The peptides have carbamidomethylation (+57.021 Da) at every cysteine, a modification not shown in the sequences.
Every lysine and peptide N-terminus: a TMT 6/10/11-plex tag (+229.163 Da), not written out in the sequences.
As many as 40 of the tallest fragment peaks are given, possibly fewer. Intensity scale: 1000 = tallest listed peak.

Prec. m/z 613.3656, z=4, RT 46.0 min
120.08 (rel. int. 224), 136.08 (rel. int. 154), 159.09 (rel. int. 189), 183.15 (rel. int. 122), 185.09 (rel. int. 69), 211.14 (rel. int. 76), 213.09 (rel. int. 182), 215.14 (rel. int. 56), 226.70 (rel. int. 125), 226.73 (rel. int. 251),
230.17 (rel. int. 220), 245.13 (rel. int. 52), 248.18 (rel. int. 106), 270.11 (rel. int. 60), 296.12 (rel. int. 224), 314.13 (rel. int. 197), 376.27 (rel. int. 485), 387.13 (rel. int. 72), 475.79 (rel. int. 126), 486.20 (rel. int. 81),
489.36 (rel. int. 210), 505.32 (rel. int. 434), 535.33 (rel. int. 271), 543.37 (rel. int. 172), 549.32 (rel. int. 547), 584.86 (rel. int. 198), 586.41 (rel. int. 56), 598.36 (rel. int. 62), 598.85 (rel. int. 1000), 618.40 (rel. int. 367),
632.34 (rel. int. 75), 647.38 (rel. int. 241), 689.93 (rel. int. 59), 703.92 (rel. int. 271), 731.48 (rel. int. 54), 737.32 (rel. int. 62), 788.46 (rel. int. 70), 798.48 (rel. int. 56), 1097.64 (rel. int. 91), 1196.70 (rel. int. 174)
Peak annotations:
ion	m/z
b6^2	598.85
b5^2	549.32
y1	376.27
y2	505.32
y3	618.40
b8^2	703.92
b7^2	647.38
immonium F	120.08
int PDT-H2O	296.12
tag ion	230.17
int PDT	314.13
int PD	213.09
b6	1196.70
b4^2	475.79
int PI-CO	183.15
b5	1097.64
int PI	211.14
int PD-CO	185.09
int TL	215.14
y4	731.48
Proposed sequence: KFESFVPIPDTLLEK
Estimated confidence: 99%
Mods: only the fixed ones
Chemical formula: C108[13C]12H191N20[15N]3O30
Calculated mass: 2449.4441 Da
Error: -4.4 ppm
Explained intensity: 68%
Bond coverage: 9 of 14
Order not shown by the fragments: K1-S4, P9-T11

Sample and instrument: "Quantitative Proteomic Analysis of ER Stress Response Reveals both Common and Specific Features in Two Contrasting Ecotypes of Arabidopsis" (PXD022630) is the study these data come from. Sample source (organism): Arabidopsis thaliana. Recorded for this sample: material: whole seedlings. The protease used was trypsin. Instrument: Q Exactive; fragmentation: HCD.